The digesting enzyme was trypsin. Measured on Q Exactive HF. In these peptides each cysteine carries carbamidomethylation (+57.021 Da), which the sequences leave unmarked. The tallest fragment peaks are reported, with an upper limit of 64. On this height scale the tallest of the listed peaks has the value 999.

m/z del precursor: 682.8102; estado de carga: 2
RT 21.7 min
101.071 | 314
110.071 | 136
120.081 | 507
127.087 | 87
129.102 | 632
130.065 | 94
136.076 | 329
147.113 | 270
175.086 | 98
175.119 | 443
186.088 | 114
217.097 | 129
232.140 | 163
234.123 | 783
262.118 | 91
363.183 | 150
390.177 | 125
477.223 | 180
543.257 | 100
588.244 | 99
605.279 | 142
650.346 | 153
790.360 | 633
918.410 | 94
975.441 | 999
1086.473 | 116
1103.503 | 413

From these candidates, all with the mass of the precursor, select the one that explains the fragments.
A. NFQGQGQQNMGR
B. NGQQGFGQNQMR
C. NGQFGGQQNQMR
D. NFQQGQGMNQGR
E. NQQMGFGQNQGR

Option A, NFQGQGQQNMGR. Match counts for b and y ions: 11 for A, 1 for B, 2 for C, 8 for D and 2 for E.

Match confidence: near certain
Marked peaks: y9 (975.441), a2 (234.123), y7 (790.360), imm(F) (120.081), y1 (175.119), y10 (1103.503), imm(Q) (101.071), y4 (477.223), y2 (232.140), y3 (363.183), y5 (605.279), b3 (390.177), y10-NH3 (1086.473), internal QG (186.088), y8 (918.410), b2 (262.118)